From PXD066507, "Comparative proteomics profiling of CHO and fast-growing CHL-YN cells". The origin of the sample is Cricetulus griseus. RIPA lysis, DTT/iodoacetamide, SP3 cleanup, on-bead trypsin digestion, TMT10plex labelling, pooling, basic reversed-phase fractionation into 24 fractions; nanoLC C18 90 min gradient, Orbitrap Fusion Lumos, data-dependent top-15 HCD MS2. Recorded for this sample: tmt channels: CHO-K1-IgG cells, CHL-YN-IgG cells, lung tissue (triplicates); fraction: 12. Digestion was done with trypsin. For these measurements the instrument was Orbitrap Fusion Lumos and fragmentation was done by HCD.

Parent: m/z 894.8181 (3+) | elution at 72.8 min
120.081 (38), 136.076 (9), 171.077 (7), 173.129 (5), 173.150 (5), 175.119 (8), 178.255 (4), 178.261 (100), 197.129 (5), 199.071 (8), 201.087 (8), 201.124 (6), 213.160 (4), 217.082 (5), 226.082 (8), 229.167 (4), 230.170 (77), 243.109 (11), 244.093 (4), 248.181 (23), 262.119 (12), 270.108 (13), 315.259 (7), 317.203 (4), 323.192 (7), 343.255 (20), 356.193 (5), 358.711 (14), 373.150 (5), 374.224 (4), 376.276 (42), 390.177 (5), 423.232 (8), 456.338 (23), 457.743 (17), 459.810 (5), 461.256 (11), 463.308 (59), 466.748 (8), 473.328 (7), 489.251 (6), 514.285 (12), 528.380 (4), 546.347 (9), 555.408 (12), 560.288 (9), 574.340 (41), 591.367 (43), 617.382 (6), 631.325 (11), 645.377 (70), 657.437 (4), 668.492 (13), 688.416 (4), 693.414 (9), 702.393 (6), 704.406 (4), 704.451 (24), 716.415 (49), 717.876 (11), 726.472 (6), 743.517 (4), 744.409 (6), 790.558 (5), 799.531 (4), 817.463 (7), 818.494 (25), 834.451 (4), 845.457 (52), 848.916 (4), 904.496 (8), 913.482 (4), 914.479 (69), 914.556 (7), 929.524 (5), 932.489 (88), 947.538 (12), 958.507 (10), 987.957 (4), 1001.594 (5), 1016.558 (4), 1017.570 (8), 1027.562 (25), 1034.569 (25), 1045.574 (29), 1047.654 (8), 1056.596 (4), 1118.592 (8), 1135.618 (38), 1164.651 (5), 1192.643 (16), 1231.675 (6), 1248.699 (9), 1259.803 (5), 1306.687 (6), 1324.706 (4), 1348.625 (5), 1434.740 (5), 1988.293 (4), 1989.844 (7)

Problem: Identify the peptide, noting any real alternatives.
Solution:
1. [+229.1629]-SGSLAAESIFNQLTSENLQSK[+229.1629]: 0.99

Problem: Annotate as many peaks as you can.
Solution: y(1) at 376.276, y(2) at 463.308, y(3) at 591.367, y(4) at 704.451, y(5) at 818.494, y(6) at 947.538, y(7) at 1034.569, y(8) at 1135.618, y(9) at 1248.699, b(1) at 317.203, b(2) at 374.224, b(3) at 461.256, b(4) at 574.340, b(5) at 645.377, b(6) at 716.415, b(7) at 845.457, b(8) at 932.489, b(9) at 1045.574, b(10) at 1192.643, b(11) at 1306.687, b(12) at 1434.740, y(6)-H2O at 929.524, y(7)-H2O at 1016.558, y(8)-NH3 at 1118.592, y(9)-NH3 at 1231.675, b(8)-H2O at 914.479, b(9)-H2O at 1027.562, a(4) at 546.347, a(5) at 617.382, a(6) at 688.416, a(7) at 817.463, a(8) at 904.496, a(10) at 1164.651, int. SL-CO at 173.129, int. ES-H2O at 199.071, int. AE at 201.087, int. SL at 201.124, int. ES at 217.082, int. EN-H2O at 226.082, int. NQ at 243.109, int. EN at 244.093, int. FN at 262.119, int. NQL at 356.193, int. FNQ at 390.177, imm F at 120.081, cleaved tag at 230.170

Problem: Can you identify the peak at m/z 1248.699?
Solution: That's y(9) at m/z 1248.699, in other words the last 9 residues (LTSENLQSK), charge 1+.